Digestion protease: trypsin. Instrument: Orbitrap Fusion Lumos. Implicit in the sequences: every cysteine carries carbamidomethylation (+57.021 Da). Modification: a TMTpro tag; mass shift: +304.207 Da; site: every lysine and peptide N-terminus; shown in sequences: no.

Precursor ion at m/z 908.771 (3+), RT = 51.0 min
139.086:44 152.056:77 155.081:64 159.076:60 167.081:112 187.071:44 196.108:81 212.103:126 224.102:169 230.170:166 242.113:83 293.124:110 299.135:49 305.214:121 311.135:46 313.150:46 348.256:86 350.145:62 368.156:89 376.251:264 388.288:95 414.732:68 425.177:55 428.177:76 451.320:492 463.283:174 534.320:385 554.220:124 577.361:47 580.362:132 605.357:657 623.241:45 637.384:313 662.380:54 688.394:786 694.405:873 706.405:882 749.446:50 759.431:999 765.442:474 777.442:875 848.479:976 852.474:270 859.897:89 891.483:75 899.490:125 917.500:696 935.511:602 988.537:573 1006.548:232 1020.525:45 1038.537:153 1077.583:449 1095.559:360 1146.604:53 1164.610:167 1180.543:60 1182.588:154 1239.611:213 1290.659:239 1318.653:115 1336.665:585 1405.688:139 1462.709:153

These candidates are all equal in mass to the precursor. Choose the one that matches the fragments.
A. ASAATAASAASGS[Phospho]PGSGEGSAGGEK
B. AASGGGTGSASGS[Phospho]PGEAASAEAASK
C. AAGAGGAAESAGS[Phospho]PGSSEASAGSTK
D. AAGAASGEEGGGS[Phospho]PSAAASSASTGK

Which one? A, ASAATAASAASGS[Phospho]PGSGEGSAGGEK.

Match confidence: confident, 99%
Annotated peaks:
451.320  y_1
580.362  y_2
637.384  y_3
694.405  y_4
765.442  y_5
852.474  y_6
1038.537  y_8
1095.559  y_9
1182.588  y_10
1239.611  y_11
1336.665  y_12
376.251  b_1
463.283  b_2
534.320  b_3
605.357  b_4
706.405  b_5
777.442  b_6
848.479  b_7
935.511  b_8
1006.548  b_9
1077.583  b_10
1164.610  b_11
891.483  y_7-H2O
1020.525  y_8-H2O
1318.653  y_12-H2O
1405.688  y_13-H3PO4
1462.709  y_14-H3PO4
688.394  b_5-H2O
759.431  b_6-H2O
917.500  b_8-H2O
988.537  b_9-H2O
1146.604  b_11-H2O
1290.659  b_13-H3PO4
348.256  a_1
577.361  a_4
749.446  a_6
155.081  int PG
159.076  int SA
187.071  int GE
224.102  int PGS-H2O
242.113  int PGS
299.135  int PGSG
428.177  int PGSGE
305.214  tag ion